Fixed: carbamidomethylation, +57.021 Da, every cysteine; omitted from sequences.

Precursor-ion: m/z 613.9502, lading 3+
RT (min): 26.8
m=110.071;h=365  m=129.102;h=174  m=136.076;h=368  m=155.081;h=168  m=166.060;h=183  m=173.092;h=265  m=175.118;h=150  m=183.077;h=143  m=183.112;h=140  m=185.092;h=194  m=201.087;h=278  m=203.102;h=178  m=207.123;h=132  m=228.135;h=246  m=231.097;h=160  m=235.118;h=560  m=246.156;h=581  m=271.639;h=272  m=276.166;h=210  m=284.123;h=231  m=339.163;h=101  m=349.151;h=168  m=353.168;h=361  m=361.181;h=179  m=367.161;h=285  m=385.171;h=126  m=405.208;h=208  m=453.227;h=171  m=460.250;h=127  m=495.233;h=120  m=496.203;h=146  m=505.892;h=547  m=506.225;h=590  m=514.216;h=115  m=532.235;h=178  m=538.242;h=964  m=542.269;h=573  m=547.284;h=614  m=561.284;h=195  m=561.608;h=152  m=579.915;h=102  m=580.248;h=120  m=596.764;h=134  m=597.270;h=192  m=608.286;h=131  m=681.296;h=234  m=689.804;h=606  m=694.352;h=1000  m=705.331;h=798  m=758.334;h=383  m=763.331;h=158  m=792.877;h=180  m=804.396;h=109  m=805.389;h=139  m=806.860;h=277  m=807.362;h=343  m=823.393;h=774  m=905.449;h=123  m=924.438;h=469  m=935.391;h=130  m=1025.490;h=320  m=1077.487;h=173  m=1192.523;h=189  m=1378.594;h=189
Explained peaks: 110.071 = immonium H | 136.076 = immonium Y | 175.118 = y1 | 228.135 = b2 | 271.639 = y4(2+) | 276.166 = y2 | 353.168 = y5(2+) | 405.208 = y3 | 453.227 = y7(2+) | 505.892 = y12(3+) | 506.225 = y12(3+) 13C | 538.242 = y13(3+) | 542.269 = y4 | 596.764 = y10(2+) | 597.270 = y10(2+) 13C | 608.286 = precursor-NH3(3+) | 681.296 = y11-NH3(2+) | 689.804 = y11(2+) | 705.331 = y5 | 758.334 = y12(2+) | 804.396 = y6 | 806.860 = y13(2+) | 807.362 = y13(2+) 13C | 905.449 = y7 | 935.391 = b8 | 1077.487 = y9 | 1192.523 = y10 | 1378.594 = y11
Rank 1: LNPHWDGDTVYHETR [firm]
Mods: none; Intensity explained: 50%; Bond coverage: 12 of 14; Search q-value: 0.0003; Source protein: Peroxidasin (Pxdn, A0A0G2JWB6); Protein positions: 1002-1016; Taxon: Rattus norvegicus; Order taken from the database: L1-N2, G7-D8
Likely interfering peptide: EATTEFSVDAR [z=2] - 201.087 = b2 | 246.156 = y2 | 361.181 = y3 | 460.250 = y4 | 547.284 = y5 | 694.352 = y6 | 823.393 = y7 | 924.438 = y8 | 1025.490 = y9

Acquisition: The sample material stems from Rattus norvegicus. The sample: material: decellularized polycaprolactone fiber reinforced biotube. Proteins were subjected to digestion with trypsin. MS2 spectra: HCD, acquired on Orbitrap Fusion.